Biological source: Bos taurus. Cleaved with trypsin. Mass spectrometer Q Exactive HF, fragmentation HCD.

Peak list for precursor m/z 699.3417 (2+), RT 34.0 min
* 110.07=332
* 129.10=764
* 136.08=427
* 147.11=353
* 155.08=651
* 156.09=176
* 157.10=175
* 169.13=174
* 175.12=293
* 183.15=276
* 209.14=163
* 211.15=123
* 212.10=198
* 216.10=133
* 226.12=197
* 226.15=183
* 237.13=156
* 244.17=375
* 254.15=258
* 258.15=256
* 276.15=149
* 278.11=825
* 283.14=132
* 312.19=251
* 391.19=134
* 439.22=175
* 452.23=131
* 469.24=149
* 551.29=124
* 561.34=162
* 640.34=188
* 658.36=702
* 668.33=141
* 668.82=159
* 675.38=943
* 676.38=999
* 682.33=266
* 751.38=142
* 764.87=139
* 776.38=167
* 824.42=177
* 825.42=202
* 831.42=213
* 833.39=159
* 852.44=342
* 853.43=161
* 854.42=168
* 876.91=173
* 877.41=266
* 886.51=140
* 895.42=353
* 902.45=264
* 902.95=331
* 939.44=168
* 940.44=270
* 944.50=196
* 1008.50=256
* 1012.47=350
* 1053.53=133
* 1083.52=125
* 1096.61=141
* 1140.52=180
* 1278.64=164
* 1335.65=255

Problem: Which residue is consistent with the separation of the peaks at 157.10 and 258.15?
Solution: gap=101.05; residue=threonine (T); residue mass=101.05

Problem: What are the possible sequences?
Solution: GVTGAC[Carbamidomethyl]GLMVNYR - 90%

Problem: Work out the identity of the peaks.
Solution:
129.10 → a2
136.08 → immonium Y
157.10 → b2
175.12 → y1
258.15 → b3
452.23 → y3
551.29 → y4
682.33 → y5
852.44 → y7
1012.47 → y8
1083.52 → y9
1140.52 → y10